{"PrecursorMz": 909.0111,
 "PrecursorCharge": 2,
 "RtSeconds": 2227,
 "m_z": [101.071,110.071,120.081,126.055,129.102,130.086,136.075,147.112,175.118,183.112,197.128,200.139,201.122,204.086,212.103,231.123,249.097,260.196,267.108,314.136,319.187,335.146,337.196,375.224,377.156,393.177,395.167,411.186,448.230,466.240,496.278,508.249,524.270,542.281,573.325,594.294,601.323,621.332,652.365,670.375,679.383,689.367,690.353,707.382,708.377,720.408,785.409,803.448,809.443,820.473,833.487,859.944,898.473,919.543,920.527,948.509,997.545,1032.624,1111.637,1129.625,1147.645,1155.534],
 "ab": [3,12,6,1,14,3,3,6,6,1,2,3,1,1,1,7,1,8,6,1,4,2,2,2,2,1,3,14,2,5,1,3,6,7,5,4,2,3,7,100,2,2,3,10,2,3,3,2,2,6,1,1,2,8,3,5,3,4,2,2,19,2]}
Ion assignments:
147.11  y1 +K
260.20  y2 +L
375.22  y3 +D
573.33  y5 +PT
670.38  y6 +P
785.41  y7 +D
898.47  y8 +L
997.55  y9 +V
809.44  y14++
200.14  b2 +AK
337.20  b3 +H
466.24  b4 +E
594.29  b5 +Q
707.38  b6 +I
820.47  b7 +L
919.54  b8 +V
1032.62  b9 +L
1147.65  b10 +D
129.10  y1-H2O
130.09  y1-NH3
652.37  y6-H2O
183.11  b2-NH3
319.19  b3-H2O
448.23  b4-H2O
689.37  b6-H2O
690.35  b6-NH3
803.45  b7-NH3
1129.63  b10-H2O
679.38  a6
249.10  internal HE-H2O
267.11  internal HE
314.14  internal PTD
377.16  internal HEQ-H2O
395.17  internal HEQ
411.19  internal DPPT
508.25  internal HEQI
524.27  internal PPTDL
101.07  imm Q
110.07  imm H
Putative IDs: {"AKHEQILVLDPPTDLK": "high, 99%"}
PTMs: none; Monoisotopic mass: 1816.0094 Da; Error: -1.0 ppm; Bonds covered: 13 of 15; From protein: Vesicle-associated membrane protein-associated protein A (VAPA, Q9P0L0); Residues: 9-24; Species: Homo sapiens

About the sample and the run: Organism: Homo sapiens. The sample: run type: fraction series; strain: MHCC97H; material: cells; health: hepatocellular carcinoma; method: Q Exactive, data-dependent LC-MS/MS. Fragmentation by HCD.